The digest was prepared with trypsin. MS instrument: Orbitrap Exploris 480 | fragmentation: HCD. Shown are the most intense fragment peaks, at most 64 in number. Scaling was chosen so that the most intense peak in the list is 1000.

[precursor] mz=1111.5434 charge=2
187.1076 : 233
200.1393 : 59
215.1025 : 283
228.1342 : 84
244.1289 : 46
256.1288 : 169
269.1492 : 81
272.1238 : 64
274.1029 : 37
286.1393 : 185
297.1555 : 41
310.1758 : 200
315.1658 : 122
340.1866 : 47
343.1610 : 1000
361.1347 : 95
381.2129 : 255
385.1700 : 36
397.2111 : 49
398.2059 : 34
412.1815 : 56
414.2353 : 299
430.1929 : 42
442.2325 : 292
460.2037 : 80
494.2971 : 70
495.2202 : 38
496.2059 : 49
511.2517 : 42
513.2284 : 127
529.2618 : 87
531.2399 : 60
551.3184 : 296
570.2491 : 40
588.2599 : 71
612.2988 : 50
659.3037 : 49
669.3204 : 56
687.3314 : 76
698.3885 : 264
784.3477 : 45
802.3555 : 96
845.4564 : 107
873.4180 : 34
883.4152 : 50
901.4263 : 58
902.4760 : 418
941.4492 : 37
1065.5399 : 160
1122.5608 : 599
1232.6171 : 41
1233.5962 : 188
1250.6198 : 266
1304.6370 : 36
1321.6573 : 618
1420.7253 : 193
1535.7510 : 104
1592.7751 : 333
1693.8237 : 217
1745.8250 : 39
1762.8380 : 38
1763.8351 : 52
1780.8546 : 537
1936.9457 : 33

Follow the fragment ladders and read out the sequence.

In neutral form, the 2+ precursor at m/z 1111.5434 has a mass of 2221.072 Da.

With water plus a proton (19.018) as the starting point, the y ladder from the C-terminus reads:
y2 310.1758: +291.1580 = tentatively K + Y, order unknown
y3 381.2129: +71.0371 = A
y4 494.2971: +113.0842 = L/I
y5 551.3184: +57.0213 = G
y6 698.3885: +147.0701 = F
y7 845.4564: +147.0679 = F
y8 902.4760: +57.0196 = G
y9 1065.5399: +163.0639 = Y
y10 1122.5608: +57.0209 = G
y11 1250.6198: +128.0590 = Q
y12 1321.6573: +71.0375 = A
y13 1420.7253: +99.0680 = V
y14 1535.7510: +115.0257 = D
y15 1592.7751: +57.0241 = G
y16 1693.8237: +101.0486 = T
y17 1780.8546: +87.0309 = S
y ion 1936.9457: +156.0911 = tentatively R, or G + V, order unknown
Last y -> MH+ (whole peptide): 285.13 = tentatively E + R, or V + W, order unknown

b-ion ladder, read starting at the N-terminus, from a single proton (1.007):
b2 215.1025: +214.0952 = tentatively D + V, order unknown
b3 286.1393: +71.0368 = A
b4 343.1610: +57.0217 = G
b5 442.2325: +99.0715 = V
b6 529.2618: +87.0293 = S
b8 687.3314: +158.0696 = tentatively A + S, or G + T, order unknown
b9 802.3555: +115.0241 = D
b10 901.4263: +99.0708 = V

These steps get as far as <gap 214.0952>AGVSTGDVAQGYGFFGLA<gap 291.1580>, leaving the gaps open. I and L are not distinguished.

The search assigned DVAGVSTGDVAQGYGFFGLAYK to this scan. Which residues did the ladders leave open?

Gap 214.0952 -> DV (214.095)
Gap 291.1580 -> YK (291.158)
Peptide mass: 2221.069 Da (calculated).

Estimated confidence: 99%
Peak annotations:
187.11: a2
215.10: b2
228.13: internal VAG
244.13: internal GVS
272.12: internal GDV
274.10: internal TGD
286.14: b3
310.18: y2
315.17: a4
343.16: b4
361.13: internal STGD
381.21: y3
414.24: a5
442.23: b5
494.30: y4
511.25: b6-H2O
529.26: b6
551.32: y5
612.30: b7-H2O
669.32: b8-H2O
687.33: b8
698.39: y6
784.35: b9-H2O
802.36: b9
845.46: y7
883.42: b10-H2O
901.43: b10
902.48: y8
1065.54: y9
1122.56: y10
1233.60: y11-NH3
1250.62: y11
1304.64: y12-NH3
1321.66: y12
1420.73: y13
1535.75: y14
1592.78: y15
1693.82: y16
1762.84: y17-H2O
1763.84: y17-NH3
1780.85: y17
1936.95: y19